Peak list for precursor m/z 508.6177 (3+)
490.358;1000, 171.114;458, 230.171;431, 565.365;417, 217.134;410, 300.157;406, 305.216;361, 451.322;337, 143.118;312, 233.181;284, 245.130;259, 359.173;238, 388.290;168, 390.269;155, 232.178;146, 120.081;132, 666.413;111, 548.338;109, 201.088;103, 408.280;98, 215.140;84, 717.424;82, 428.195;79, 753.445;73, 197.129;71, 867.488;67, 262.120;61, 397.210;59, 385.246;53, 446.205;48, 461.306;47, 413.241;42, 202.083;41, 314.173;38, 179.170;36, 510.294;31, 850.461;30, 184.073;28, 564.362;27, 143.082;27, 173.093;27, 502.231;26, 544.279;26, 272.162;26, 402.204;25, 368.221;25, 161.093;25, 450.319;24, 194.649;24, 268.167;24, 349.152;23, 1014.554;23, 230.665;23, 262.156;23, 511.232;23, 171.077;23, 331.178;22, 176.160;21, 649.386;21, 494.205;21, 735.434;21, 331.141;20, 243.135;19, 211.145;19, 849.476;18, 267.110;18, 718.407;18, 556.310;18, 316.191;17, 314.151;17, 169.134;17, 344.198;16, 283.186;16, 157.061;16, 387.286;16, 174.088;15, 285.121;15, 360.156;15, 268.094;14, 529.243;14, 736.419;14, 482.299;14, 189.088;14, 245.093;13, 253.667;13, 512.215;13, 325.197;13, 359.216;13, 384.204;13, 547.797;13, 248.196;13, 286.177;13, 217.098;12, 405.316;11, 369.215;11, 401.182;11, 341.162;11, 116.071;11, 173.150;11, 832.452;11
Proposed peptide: VAEIPFNSTNK[TMTpro]
Estimated confidence: secure, 99%
Modifications: a TMTpro tag on K11; Monoisotopic mass: 1522.8316 Da; Error: -0.2 ppm; Matched intensity: 44%; Bond coverage: 9 of 10; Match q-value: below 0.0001
Peaks accounted for:
b2: 171.114
y2: 565.365
b3: 300.157
whole tag: 305.216
y1: 451.322
a2: 143.118
internal-PFN: 359.173
F immonium: 120.081
y3: 666.413
y2-NH3: 548.338
y4: 753.445
y5: 867.488
a4: 385.246
internal-PFNS: 446.205
b4: 413.241
internal-AEI: 314.173
b5: 510.294
y5-NH3: 850.461
a3: 272.162
y4-H2O 2+: 368.221
internal-FNS: 349.152
y6: 1014.554
y3-NH3: 649.386
y4-H2O: 735.434
internal-FNS-H2O: 331.141
y5-H2O: 849.476
y7 2+: 556.310
y2 2+: 283.186
y4-NH3: 736.419
a5: 482.299
y3-NH3 2+: 325.197
y7-NH3 2+: 547.797

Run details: Organism(s): Mus musculus. Cortex synaptic (Triton-insoluble) fraction; urea/thiourea extraction, barocycler trypsin digestion, TMTpro 16plex labelling, high-pH reversed-phase fractionation with concatenation; nanoLC C18 on Orbitrap Eclipse with FAIMS (CV -45/-60/-75), HCD MS2. Sample details: strain: Ts65Dn x B6C3F1 offspring; material: cerebral cortex synaptic fraction; extract: Triton-insoluble synaptic fraction. Proteolysis was carried out with trypsin.